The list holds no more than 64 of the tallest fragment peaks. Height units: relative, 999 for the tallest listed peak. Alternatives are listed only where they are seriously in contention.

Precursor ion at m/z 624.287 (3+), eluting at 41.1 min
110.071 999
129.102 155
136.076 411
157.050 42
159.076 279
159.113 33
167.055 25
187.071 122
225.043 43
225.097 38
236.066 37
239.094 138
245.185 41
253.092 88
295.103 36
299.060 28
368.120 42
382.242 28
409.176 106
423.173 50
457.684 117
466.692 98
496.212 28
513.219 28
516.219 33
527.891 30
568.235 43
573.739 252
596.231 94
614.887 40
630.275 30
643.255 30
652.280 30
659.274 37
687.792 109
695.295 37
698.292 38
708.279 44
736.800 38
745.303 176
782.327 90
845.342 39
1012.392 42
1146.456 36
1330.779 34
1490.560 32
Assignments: 110.071 is Imm-H; 136.076 is Imm-Y; 159.076 is a2; 187.071 is b2; 225.097 is int HS; 245.185 is y2; 253.092 is int DH; 368.120 is int DDH; 382.242 is y3; 423.173 is b7^2; 457.684 is b8-H2O^2; 466.692 is b8^2; 496.212 is int KDDH; 516.219 is b9^2; 573.739 is b10^2; 630.275 is b11^2; 687.792 is b12^2; 708.279 is b6; 736.800 is b13-NH3^2; 745.303 is b13^2; 845.342 is b7; 1146.456 is b10
Putative IDs:
1. DAYKDDHSVDIDDHIL (confidence 99%)
PTMs: none
Elemental formula: C80H119N21O31
Calculated monoisotopic mass: 1869.8381 Da
Intensity explained: 71%
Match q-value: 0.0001
Source protein: GPI anchored protein, putative (AFUB_066710, B0Y6F1)
Protein positions: 243-258
Precursor neutral mass: 1869.839 Da
Peptide ends: one end was not made by the enzyme

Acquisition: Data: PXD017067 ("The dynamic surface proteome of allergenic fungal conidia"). The study profiles surface-exposed and secreted proteins of allergenic fungal conidia by trypsin shaving, comparing the Aspergillus fumigatus surface proteome across growth temperatures and germination stages, and extends the comparison to Alternaria alternata, Penicillium rubens and Cladosporium herbarum. Peptides were generated by digestion with trypsin. These spectra were measured on Q Exactive.